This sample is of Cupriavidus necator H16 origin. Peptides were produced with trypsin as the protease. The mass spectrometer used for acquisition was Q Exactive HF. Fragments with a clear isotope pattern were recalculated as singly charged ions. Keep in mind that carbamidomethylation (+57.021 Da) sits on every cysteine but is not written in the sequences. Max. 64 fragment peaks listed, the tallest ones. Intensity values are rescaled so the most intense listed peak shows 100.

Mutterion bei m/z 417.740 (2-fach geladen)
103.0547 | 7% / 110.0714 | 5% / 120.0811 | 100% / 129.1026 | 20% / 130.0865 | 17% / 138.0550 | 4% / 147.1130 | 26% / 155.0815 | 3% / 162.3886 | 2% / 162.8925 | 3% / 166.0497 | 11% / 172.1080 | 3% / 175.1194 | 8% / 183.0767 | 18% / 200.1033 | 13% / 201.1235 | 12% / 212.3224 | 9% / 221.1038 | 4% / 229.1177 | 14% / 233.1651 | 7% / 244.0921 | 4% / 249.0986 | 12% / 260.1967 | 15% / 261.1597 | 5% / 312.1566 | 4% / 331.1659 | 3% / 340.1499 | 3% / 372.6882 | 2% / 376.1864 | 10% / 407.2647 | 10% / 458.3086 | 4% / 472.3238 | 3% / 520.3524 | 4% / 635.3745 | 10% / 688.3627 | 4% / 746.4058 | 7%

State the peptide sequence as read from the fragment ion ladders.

The uncharged mass of the precursor at m/z 417.740 (2+) is 833.465 Da.

y ladder (C-terminus first), start = water + proton (19.018):
y1 147.1130: +128.0952 = K
y2 260.1967: +113.0837 = L/I
y3 407.2647: +147.0680 = F
y4 520.3524: +113.0877 = L/I
y5 635.3745: +115.0221 = D
Subtracting the last y ion from MH+: 199.10 = possibly A + Q

The b series is read from the N-terminus and starts from a proton (1.007):
b2 200.1033: +199.0960 = possibly A + Q
b 688.3627: +488.2594 = an unresolved gap
From the end of the b ladder to the whole peptide (MH+, less water): 128.10 = K

Result: <199.0960>DLFLK, incomplete where a mass is shown. Any L could be I.

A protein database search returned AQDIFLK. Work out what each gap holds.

199.0960: AQ, 199.096 by calculation
Calculated mass 833.465 Da; observed 833.465 Da.

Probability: 0.99
Fragment matches: Imm-F (120.0811), y1 (147.1130), y1-H2O (129.1026), b2-NH3 (183.0767), y1-NH3 (130.0865), y2 (260.1967), internal-DI (229.1177), b2 (200.1033), internal-DI-CO (201.1235), y3 (407.2647), internal-DIF (376.1864), y5 (635.3745), y6-NH3 (746.4058), internal-IF-CO (233.1651), internal-IF (261.1597), b6 (688.3627), y4 (520.3524), internal-QD (244.0921), a2 (172.1080)